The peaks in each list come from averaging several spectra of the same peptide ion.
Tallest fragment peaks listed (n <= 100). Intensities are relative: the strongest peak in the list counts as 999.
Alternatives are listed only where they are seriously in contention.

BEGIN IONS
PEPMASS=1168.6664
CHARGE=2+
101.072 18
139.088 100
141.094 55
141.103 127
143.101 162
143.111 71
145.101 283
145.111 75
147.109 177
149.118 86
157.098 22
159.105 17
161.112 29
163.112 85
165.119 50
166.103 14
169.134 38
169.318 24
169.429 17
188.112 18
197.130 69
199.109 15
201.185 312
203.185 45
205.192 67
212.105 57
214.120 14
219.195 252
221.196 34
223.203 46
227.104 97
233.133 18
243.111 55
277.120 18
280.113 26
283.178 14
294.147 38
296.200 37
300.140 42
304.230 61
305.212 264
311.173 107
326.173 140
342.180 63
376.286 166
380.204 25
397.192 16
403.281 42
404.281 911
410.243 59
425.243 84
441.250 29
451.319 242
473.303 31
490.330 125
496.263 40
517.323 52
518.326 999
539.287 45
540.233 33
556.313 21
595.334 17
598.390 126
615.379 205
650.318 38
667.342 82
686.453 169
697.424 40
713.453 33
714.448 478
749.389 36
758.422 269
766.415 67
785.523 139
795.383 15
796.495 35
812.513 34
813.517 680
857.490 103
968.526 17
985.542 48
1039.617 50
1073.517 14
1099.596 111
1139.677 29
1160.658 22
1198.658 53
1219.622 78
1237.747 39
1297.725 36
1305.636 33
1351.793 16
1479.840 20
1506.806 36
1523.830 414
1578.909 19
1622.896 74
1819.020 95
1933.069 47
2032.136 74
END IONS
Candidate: (+304.21)-VNPVVPEVVNQVC(+57.02)FK(+304.21) - 0.99
Modifications: an iTRAQ 8-plex tag on the N-terminus, carbamidomethylation on C13 and an iTRAQ 8-plex tag on K15 | Molecular formula: C92[13C]14H174N26[15N]2O28S | Monoisotopic mass: 2335.3183 Da | Cleavages seen: 13 of 14 | Order taken from the database: P6-E7
Assignments:
451.319: y1
598.390: y2
758.422: y3
857.490: y4
985.542: y5
1099.596: y6
1198.658: y7
1297.725: y8
1523.830: y10
1622.896: y11
1819.020: y13
1933.069: y14
404.281: b1
518.326: b2
615.379: b3
714.448: b4
813.517: b5
1039.617: b7
1237.747: b9
1351.793: b10
1479.840: b11
1578.909: b12
968.526: y5-NH3
1506.806: y10-NH3
697.424: b4-NH3
796.495: b5-NH3
376.286: a1
490.330: a2
686.453: a4
785.523: a5
169.134: internal PV-CO
197.130: internal PV
199.109: internal PE-CO
212.105: internal NP
214.120: internal VN
227.104: internal PE
243.111: internal NQ
296.200: internal PVV
311.173: internal NPV
326.173: internal VPE
342.180: internal VNQ
410.243: internal NPVV
425.243: internal VVPE
441.250: internal VVNQ
539.287: internal PEVVN
667.342: internal PEVVNQ
101.072: immonium Q
305.212: tag ion

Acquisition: Organism(s): Escherichia coli. Fragmentation was done with HCD.